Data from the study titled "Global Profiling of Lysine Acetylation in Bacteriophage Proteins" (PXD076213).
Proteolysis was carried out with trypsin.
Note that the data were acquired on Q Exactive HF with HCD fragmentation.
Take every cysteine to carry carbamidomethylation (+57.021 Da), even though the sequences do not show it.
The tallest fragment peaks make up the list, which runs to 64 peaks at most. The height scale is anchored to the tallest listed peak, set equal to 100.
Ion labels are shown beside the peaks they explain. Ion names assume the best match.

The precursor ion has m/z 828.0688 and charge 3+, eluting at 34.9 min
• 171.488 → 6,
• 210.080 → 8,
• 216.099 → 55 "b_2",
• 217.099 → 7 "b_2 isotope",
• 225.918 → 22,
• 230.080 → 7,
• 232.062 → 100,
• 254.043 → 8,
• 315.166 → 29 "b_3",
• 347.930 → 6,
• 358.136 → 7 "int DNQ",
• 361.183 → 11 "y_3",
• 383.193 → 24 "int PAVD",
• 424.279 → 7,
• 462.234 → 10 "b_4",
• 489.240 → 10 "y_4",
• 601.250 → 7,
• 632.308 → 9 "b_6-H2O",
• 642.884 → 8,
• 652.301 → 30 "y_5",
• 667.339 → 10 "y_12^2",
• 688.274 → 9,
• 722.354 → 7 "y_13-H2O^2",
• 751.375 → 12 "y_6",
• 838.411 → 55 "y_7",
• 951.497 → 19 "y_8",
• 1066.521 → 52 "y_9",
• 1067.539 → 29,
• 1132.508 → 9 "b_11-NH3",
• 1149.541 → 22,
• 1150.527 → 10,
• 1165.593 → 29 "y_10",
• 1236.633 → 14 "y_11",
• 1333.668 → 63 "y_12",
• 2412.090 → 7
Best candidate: SQVFSTAADNQPAVDISVYQGER
How sure: 99%
Molecular formula: C106H164N30O39 | Calculated mass: 2481.1772 Da | Error: +3.0 ppm | Observed mass: 2481.185 Da | Order not fixed by the main ion series: S1-Q2, S5-Q11, G21-R23